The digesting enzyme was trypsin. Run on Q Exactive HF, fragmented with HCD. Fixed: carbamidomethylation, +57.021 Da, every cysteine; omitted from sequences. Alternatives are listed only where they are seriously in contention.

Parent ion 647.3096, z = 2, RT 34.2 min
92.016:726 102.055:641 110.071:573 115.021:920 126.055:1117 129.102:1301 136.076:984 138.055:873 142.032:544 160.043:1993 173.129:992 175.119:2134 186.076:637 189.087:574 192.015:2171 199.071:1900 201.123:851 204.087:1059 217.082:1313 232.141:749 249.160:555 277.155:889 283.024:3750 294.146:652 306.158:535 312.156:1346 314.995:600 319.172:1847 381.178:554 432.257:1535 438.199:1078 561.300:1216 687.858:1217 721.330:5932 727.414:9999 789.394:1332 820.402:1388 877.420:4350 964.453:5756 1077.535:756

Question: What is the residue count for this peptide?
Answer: It has 12 residues.

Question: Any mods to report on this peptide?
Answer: No modification to report.

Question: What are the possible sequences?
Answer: ESLSGVCEISGR 99%

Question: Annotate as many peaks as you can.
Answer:
- 175.119: y1
- 232.141: y2
- 319.172: y3
- 432.257: y4
- 561.300: y5
- 721.330: y6
- 820.402: y7
- 877.420: y8
- 964.453: y9
- 1077.535: y10
- 217.082: b2
- 199.071: b2-H2O
- 312.156: b3-H2O
- 102.055: a1
- 189.087: a2
- 173.129: internal SL-CO
- 201.123: internal SL

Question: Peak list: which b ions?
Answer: b2.

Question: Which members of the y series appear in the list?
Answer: y1, y2, y3, y4, y5, y6, y7, y8, y9 and y10.

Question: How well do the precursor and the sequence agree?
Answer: The calculated m/z equals 647.3088; accordingly, the error equals +1.2 ppm.

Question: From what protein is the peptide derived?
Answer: Defensin alpha 5 (DEFA5, Q01523), residues 76 to 87.